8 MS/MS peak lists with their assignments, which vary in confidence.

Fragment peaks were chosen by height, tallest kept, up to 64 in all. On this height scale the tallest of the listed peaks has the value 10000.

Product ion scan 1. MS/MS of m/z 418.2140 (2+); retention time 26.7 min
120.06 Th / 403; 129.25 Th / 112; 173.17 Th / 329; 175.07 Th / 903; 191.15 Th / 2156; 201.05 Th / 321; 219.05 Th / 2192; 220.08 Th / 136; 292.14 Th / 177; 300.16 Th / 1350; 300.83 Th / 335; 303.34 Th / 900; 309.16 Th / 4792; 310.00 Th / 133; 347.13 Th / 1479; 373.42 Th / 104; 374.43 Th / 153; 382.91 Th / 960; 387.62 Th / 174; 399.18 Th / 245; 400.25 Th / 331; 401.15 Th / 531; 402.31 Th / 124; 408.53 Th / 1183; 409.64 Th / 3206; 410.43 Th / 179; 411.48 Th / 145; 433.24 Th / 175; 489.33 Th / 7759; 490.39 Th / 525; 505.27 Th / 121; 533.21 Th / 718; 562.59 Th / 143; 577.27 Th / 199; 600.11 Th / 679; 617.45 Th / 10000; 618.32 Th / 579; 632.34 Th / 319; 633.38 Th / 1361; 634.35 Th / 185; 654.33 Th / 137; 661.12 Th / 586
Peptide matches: unknown

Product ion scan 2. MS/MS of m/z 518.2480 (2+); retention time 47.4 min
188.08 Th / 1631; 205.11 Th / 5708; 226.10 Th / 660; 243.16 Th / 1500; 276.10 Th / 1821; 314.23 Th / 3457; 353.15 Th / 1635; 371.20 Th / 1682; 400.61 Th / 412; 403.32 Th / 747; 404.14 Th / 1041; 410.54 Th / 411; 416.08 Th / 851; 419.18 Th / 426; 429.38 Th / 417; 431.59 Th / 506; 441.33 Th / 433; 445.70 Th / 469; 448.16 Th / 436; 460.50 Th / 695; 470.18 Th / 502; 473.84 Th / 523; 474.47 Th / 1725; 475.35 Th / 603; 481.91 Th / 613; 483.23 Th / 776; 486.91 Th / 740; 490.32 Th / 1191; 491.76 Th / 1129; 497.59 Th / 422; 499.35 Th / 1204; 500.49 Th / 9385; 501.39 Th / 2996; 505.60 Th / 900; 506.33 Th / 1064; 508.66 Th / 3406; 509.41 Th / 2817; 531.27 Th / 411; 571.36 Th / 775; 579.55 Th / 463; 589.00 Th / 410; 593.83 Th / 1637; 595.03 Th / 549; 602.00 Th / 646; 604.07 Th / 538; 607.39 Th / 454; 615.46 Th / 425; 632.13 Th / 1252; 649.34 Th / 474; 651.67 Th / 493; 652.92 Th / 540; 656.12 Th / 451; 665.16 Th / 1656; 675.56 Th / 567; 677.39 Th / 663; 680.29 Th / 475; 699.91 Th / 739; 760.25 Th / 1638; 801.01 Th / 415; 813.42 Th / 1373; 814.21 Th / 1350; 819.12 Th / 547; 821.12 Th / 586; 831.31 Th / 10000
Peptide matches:
1. [Acetyl]-GTIC[Carbamidomethyl]SAQTR: about even
Assignments: 276.10 = y2; 314.23 = b3; 404.14 = y3; 509.41 = precursor-H2O++; 632.13 = b6; 760.25 = b7

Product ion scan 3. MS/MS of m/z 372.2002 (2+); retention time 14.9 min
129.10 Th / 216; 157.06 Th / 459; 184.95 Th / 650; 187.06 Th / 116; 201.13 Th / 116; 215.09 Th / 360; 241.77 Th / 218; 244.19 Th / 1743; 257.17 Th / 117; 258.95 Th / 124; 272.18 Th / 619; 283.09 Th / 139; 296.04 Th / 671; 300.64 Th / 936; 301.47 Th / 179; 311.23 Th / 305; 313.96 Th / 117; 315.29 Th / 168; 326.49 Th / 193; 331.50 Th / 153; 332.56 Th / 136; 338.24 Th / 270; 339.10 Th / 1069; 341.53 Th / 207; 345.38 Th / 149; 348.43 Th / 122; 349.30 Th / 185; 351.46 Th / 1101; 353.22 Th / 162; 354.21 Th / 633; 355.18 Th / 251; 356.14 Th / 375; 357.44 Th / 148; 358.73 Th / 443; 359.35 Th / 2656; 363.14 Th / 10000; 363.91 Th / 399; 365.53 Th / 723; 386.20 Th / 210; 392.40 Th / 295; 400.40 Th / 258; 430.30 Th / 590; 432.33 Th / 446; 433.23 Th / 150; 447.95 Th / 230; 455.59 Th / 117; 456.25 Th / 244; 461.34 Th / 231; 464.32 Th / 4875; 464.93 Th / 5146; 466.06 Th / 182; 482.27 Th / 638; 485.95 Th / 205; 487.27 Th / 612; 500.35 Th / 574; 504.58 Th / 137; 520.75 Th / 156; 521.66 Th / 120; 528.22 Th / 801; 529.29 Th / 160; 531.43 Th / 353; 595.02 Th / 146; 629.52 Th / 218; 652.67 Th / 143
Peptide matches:
1. EALADPK: less likely
Assignments: 129.10 = y1-H2O; 244.19 = y2; 359.35 = y3; 363.14 = precursor-H2O++; 430.30 = y4; 482.27 = b5-H2O; 500.35 = b5

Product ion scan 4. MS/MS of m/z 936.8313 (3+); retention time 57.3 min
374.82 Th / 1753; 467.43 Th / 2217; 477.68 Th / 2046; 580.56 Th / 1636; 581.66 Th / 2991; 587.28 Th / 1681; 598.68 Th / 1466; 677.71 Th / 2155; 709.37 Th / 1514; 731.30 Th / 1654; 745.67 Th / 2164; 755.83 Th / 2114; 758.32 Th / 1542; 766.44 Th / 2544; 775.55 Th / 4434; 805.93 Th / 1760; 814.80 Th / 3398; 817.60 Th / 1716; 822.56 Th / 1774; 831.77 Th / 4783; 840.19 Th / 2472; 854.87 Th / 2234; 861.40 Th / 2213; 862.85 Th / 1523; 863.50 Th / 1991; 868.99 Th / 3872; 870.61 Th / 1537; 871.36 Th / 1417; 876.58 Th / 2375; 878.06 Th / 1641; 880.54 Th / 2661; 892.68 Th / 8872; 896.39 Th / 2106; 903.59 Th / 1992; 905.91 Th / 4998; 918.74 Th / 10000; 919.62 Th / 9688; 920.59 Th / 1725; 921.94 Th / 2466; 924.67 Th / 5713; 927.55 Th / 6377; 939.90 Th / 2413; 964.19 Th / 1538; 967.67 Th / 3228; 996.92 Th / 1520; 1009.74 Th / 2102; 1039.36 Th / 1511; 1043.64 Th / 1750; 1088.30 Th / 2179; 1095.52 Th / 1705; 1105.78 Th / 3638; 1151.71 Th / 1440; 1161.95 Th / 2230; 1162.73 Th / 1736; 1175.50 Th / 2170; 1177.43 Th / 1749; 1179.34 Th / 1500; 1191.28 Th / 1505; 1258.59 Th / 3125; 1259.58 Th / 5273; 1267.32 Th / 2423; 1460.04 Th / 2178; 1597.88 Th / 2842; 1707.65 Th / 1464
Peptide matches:
1. SAAAVFALGDDGALPGTGPVQVINPTLEK: more likely than not
Assignments: 587.28 = y5; 731.30 = b8; 758.32 = b17++; 766.44 = y15-H2O++; 775.55 = y15++; 814.80 = y7; 831.77 = y16++; 896.39 = y18++ or y8-NH3; 903.59 = b10; 1039.36 = y21++; 1259.58 = b14; 1267.32 = b27++

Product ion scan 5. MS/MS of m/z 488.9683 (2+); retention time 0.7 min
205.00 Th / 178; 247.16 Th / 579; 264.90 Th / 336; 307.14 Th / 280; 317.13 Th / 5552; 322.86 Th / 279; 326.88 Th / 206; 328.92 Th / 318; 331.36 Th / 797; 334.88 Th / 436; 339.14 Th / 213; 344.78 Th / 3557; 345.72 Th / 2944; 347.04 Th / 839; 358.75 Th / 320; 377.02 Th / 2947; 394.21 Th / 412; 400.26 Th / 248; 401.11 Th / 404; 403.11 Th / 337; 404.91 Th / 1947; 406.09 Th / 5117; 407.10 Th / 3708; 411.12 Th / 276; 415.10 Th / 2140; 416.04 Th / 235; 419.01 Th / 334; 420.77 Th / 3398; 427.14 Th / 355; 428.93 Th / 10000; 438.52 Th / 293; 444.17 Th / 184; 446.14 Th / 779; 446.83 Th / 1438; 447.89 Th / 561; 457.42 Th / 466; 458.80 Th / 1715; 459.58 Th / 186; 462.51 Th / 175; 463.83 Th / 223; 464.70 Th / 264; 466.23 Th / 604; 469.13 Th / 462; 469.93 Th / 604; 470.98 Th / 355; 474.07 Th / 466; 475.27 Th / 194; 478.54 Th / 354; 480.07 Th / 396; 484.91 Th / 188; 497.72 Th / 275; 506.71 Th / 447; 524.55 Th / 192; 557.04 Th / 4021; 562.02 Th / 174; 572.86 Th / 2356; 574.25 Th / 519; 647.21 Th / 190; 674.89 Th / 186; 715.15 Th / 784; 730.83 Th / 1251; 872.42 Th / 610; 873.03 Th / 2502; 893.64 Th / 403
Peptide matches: no peptide assigned

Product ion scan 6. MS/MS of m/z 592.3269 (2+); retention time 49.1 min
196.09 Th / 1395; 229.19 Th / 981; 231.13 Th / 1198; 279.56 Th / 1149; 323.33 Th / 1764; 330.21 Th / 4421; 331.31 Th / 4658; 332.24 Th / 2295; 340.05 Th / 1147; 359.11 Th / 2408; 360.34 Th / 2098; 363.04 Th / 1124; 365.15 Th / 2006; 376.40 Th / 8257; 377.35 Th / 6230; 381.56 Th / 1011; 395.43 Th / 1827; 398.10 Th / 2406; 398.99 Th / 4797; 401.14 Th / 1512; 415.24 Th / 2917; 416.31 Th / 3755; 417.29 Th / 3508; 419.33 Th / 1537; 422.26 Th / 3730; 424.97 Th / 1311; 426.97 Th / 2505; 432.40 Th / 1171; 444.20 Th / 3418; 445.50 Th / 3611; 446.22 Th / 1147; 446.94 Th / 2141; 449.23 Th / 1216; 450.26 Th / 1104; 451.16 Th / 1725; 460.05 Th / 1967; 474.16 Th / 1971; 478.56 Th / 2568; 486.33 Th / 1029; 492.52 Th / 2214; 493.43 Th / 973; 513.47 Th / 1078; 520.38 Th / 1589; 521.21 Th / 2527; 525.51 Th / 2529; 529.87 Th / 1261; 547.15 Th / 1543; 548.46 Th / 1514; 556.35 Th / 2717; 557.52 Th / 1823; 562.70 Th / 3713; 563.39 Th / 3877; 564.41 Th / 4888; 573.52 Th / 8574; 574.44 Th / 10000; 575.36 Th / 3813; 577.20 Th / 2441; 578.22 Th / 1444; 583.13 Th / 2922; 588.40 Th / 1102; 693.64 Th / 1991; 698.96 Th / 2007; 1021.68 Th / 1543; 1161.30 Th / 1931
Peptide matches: not identified

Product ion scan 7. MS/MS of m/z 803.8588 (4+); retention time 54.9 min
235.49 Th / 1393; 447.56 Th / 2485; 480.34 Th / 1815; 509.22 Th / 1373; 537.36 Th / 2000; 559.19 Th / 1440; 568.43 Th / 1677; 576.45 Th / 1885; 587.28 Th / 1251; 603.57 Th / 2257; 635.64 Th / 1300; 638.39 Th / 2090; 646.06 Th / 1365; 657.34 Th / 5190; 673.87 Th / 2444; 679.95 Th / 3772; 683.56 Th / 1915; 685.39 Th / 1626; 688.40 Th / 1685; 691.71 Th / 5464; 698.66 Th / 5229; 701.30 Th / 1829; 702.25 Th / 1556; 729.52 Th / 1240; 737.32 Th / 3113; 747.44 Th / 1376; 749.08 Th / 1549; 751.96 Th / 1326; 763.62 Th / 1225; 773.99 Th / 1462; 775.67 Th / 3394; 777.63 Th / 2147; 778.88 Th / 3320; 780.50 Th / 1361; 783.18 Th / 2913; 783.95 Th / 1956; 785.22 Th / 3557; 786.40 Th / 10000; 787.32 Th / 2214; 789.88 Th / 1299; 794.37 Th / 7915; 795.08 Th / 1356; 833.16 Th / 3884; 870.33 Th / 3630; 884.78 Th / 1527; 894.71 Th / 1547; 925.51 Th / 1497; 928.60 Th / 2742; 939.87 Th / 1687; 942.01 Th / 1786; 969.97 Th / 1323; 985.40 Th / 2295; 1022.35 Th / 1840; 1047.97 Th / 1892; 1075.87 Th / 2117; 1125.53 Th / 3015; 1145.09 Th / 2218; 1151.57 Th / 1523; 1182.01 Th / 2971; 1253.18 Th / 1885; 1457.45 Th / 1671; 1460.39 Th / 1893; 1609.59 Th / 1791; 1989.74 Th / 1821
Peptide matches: unidentified

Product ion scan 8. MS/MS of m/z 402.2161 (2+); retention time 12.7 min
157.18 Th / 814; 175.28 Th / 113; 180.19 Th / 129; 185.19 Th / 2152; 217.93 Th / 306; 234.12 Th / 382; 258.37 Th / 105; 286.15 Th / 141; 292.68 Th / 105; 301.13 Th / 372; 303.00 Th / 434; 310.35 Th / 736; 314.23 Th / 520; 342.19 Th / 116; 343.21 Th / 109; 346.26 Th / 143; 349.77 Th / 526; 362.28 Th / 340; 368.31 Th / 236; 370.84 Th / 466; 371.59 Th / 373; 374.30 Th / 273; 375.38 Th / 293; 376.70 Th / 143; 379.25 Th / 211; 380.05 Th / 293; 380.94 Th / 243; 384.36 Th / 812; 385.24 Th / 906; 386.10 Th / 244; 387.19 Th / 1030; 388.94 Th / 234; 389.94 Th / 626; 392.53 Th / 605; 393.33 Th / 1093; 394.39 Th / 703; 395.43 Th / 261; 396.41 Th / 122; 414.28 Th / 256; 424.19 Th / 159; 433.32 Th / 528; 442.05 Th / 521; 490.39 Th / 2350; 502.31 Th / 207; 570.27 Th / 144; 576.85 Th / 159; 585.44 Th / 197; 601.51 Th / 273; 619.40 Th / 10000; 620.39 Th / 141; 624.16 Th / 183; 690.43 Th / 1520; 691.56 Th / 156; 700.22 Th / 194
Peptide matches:
1. LAEGAQSK: highly likely
Bonds covered: 6 of 7
Assignments: 157.18 = a2; 185.19 = b2; 234.12 = y2; 310.35 = y6++; 314.23 = b3; 362.28 = y3; 393.33 = precursor-H2O++; 414.28 = a5; 433.32 = y4; 490.39 = y5; 619.40 = y6; 620.39 = y6 iso1; 690.43 = y7; 691.56 = y7 iso1

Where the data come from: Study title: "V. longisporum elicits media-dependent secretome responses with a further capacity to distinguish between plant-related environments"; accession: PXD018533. Taxon: Verticillium longisporum. Recorded for this sample: strain: Vl43; material: culture supernatant (exoproteome); medium: simulated xylem medium; time: 4 days in test medium after 4 days pre-culture. Proteolysis: trypsin. MS/MS on LTQ Orbitrap Velos, fragmentation by CID. Fragment masses are of low resolution, good to about 0.5 m/z.